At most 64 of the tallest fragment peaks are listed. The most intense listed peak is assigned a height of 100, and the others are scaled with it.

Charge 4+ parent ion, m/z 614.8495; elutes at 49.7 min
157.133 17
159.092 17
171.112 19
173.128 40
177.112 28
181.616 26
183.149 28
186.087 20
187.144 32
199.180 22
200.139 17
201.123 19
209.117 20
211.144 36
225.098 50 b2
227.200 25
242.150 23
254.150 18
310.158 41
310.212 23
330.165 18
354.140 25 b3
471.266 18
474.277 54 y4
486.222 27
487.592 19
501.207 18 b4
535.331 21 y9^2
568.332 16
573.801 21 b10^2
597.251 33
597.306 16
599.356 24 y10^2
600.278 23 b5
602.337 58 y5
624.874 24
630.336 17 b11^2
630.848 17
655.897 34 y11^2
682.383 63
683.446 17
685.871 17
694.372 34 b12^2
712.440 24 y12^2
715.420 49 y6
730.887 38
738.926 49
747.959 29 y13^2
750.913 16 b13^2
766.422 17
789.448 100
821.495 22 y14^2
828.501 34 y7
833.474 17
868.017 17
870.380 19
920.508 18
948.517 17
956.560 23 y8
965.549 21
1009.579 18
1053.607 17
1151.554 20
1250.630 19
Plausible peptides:
#1 SHEFVSKFAIIQLQLLQGNRK | 99%
Modifications: none; Calculated monoisotopic mass: 2455.3700 Da; Mass error: -0.4 ppm; Intensity explained: 33%; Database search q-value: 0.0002; Organism: Drosophila melanogaster; Measured neutral mass: 2455.369 Da

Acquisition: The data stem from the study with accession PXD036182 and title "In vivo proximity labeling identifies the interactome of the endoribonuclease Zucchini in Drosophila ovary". The sample was sourced from Drosophila melanogaster. Experimental condition: material: ovary; extract: streptavidin-enriched biotinylated peptides. Digestion: trypsin. How were the spectra acquired? On Orbitrap Eclipse, using HCD.